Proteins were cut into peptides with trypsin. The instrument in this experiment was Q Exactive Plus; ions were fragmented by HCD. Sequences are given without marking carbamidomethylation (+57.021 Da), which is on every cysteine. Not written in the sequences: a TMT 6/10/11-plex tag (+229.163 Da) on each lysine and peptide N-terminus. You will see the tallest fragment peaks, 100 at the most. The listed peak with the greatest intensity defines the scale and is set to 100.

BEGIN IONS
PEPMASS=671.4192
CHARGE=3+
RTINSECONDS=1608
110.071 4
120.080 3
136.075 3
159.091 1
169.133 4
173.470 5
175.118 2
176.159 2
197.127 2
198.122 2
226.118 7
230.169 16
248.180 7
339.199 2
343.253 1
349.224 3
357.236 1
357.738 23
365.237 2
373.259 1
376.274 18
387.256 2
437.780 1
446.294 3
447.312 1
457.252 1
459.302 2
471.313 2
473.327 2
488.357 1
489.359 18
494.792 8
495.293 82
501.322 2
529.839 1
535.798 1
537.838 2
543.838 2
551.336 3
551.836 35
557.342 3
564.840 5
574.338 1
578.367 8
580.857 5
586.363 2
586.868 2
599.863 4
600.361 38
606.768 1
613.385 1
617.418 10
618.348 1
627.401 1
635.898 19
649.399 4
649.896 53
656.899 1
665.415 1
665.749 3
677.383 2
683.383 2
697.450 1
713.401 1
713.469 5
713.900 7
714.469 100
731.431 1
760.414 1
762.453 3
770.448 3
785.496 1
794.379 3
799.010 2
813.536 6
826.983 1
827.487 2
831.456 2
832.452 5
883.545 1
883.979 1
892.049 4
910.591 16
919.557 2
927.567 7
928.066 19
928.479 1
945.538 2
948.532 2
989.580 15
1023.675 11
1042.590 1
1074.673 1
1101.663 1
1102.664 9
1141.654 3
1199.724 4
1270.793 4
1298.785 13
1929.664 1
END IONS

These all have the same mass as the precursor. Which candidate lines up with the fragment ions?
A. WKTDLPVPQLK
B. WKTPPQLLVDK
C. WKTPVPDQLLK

Answer: A
The number of matched b and y ions is 20 for A, 4 for B and 6 for C.

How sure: confident, 99%
Labelled peaks: 159.091 is Imm-W, 169.133 is int. PV-CO, 197.127 is int. PV, 198.122 is int. PQ-CO, 226.118 is int. PQ, 230.169 is cleaved tag, 339.199 is int. PQL, 349.224 is y4-NH3^2+, 357.738 is y4^2+, 376.274 is y1, 387.256 is b2^2+, 437.780 is b3^2+, 489.359 is y2, 495.293 is b4^2+, 551.836 is b5^2+, 574.338 is int. KTD, 600.361 is b6^2+, 617.418 is y3, 649.896 is b7^2+, 665.415 is p-H2O^3+, 665.749 is p-NH3^3+, 697.450 is y4-NH3, 714.469 is y4, 762.453 is b9^2+, 799.010 is y10^2+, 813.536 is y5, 910.591 is y6, 989.580 is b4, 1023.675 is y7, 1074.673 is a5, 1102.664 is b5, 1199.724 is b6, 1270.793 is a7, 1298.785 is b7